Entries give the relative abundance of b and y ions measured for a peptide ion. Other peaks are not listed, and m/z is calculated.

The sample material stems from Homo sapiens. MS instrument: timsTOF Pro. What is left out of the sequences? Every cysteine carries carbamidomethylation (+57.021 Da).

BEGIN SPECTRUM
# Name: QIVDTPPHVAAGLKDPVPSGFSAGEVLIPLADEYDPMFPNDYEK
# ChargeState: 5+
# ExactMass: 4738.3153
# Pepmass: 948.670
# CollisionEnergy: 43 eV
Mass | abundance | assignment
:-: | :-: | :-:
242.15 | 65 | b2
383.17 | 57 | y6++
439.22 | 32 | y3
494.27 | 99 | b9++
557.29 | 32 | b5
570.76 | 72 | y9++
751.40 | 100 | b7
765.34 | 77 | y6
912.41 | 32 | y7
972.42 | 94 | y16++
1107.58 | 43 | b22++
1140.50 | 14 | y9
1143.10 | 73 | b23++
1171.61 | 14 | b24++
1236.13 | 13 | b25++
END SPECTRUM

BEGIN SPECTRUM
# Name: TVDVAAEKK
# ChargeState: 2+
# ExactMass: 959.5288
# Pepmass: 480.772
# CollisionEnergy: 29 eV
Mass | abundance | assignment
:-: | :-: | :-:
275.21 | 61 | y2
316.15 | 68 | b3
404.25 | 57 | y3
475.29 | 43 | y4
486.26 | 43 | b5
546.32 | 47 | y5
557.29 | 40 | b6
645.39 | 72 | y6
760.42 | 100 | y7
814.43 | 40 | b8
859.49 | 51 | y8
END SPECTRUM

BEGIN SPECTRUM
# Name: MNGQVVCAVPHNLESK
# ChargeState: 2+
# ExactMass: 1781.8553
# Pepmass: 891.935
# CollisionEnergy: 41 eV
Mass | abundance | assignment
:-: | :-: | :-:
234.14 | 100 | y2
246.09 | 82 | b2
303.11 | 16 | b3
530.24 | 30 | b5
590.31 | 88 | y5
629.31 | 16 | b6
727.37 | 27 | y6
824.43 | 82 | y7
860.38 | 29 | b8
923.49 | 58 | y8
959.44 | 14 | b9
1154.56 | 26 | y10
1253.63 | 17 | y11
END SPECTRUM

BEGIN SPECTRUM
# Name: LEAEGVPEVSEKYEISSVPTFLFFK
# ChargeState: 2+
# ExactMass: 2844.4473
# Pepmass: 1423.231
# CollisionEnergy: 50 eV
Mass | abundance | assignment
:-: | :-: | :-:
294.18 | 100 | y2
441.25 | 18 | y3
500.24 | 62 | b5
599.30 | 98 | b6
825.40 | 55 | b8
899.50 | 49 | y7
1085.60 | 42 | y9
1414.76 | 42 | y12
END SPECTRUM

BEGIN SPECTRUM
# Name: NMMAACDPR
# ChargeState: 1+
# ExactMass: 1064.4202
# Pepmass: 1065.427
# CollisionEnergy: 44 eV
Mass | abundance | assignment
:-: | :-: | :-:
272.17 | 100 | y2
377.13 | 6 | b3
387.20 | 18 | y3
448.17 | 22 | b4
689.30 | 35 | y6
END SPECTRUM

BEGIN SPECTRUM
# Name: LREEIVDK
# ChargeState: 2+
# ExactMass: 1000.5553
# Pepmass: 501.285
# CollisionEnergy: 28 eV
Mass | abundance | assignment
:-: | :-: | :-:
262.14 | 60 | y2
270.19 | 34 | b2
361.21 | 9 | y3
399.24 | 24 | b3
474.29 | 21 | y4
528.28 | 100 | b4
603.33 | 8 | y5
641.36 | 67 | b5
732.38 | 11 | y6
740.43 | 67 | b6
855.46 | 42 | b7
END SPECTRUM

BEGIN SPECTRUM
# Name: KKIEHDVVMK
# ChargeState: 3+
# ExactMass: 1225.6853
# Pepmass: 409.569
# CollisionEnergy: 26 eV
Mass | abundance | assignment
:-: | :-: | :-:
278.15 | 100 | y2
318.70 | 83 | b5++
370.28 | 51 | b3
376.21 | 88 | b6++
377.22 | 37 | y3
425.74 | 79 | b7++
476.29 | 52 | y4
485.75 | 40 | y8++
549.80 | 52 | y9++
591.32 | 78 | y5
636.38 | 65 | b5
728.38 | 43 | y6
751.41 | 32 | b6
850.48 | 60 | b7
857.42 | 78 | y7
970.50 | 28 | y8
END SPECTRUM

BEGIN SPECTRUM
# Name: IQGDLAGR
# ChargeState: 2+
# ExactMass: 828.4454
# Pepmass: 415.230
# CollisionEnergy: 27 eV
Mass | abundance | assignment
:-: | :-: | :-:
299.17 | 87 | b3
303.18 | 46 | y3
414.20 | 60 | b4
416.26 | 72 | y4
527.28 | 76 | b5
531.29 | 94 | y5
588.31 | 79 | y6
716.37 | 100 | y7
END SPECTRUM

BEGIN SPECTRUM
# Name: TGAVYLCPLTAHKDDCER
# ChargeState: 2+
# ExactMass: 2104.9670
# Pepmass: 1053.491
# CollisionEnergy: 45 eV
Mass | abundance | assignment
:-: | :-: | :-:
329.18 | 31 | b4
464.19 | 100 | y3
492.25 | 76 | b5
579.22 | 53 | y4
605.33 | 71 | b6
694.25 | 13 | y5
765.36 | 64 | b7
822.34 | 69 | y6
959.40 | 71 | y7
1030.44 | 39 | y8
1131.48 | 31 | y9
1341.62 | 63 | y11
END SPECTRUM

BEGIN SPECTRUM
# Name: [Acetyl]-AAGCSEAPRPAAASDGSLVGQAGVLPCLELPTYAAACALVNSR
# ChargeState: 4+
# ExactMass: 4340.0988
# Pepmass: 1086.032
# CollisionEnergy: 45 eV
Mass | abundance | assignment
:-: | :-: | :-:
262.15 | 80 | y2
376.19 | 51 | y3
402.14 | 11 | b4
475.26 | 100 | y4
489.18 | 62 | b5
588.35 | 26 | y5
618.22 | 78 | b6
659.38 | 61 | y6
689.26 | 62 | b7
697.35 | 41 | y13++
799.85 | 91 | b17++
819.41 | 44 | y7
890.45 | 11 | y8
905.92 | 14 | b19++
942.41 | 26 | b9
961.49 | 11 | y9
1003.50 | 40 | y18++
1032.53 | 24 | y10
1033.98 | 52 | b22++
1060.04 | 35 | y19++
1062.49 | 33 | b23++
1112.03 | 40 | b24++
END SPECTRUM